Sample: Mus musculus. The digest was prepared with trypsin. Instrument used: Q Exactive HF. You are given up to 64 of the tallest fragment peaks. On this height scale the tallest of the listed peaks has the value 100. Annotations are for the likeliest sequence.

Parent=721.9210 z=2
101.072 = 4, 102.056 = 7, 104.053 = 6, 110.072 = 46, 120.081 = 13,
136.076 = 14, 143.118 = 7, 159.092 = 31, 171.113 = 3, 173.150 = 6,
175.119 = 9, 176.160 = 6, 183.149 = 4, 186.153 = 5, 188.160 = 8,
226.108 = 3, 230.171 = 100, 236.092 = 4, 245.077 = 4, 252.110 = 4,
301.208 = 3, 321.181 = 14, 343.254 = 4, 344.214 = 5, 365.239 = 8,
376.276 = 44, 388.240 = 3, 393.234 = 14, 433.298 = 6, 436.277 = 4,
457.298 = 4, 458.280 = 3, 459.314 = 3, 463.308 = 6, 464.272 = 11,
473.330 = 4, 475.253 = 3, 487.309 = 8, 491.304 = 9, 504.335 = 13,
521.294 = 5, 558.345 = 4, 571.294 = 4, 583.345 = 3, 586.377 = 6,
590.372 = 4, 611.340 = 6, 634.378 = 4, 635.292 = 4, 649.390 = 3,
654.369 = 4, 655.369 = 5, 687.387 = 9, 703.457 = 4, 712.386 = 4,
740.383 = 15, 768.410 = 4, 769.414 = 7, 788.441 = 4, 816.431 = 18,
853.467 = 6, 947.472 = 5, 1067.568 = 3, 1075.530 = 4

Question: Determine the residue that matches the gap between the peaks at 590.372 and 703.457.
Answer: With a residue mass of 113.084, leucine or isoleucine (L/I) matches the gap of 113.085.

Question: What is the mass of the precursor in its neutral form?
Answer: That works out to 1441.827 Da: (m/z − 1.00728) × 2.

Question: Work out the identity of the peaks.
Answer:
376.276 → y1
491.304 → y2
590.372 → y3
703.457 → y4
393.234 → b1
464.272 → b2
611.340 → b3
740.383 → b4
853.467 → b5
1067.568 → b7
365.239 → a1
436.277 → a2
583.345 → a3
712.386 → a4
102.056 → imm E
120.081 → imm F
136.076 → imm Y
230.171 → tag ion

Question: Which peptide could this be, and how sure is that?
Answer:
1. (tmt)-YAFELVDK(tmt) - 99%

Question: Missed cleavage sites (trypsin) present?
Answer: None.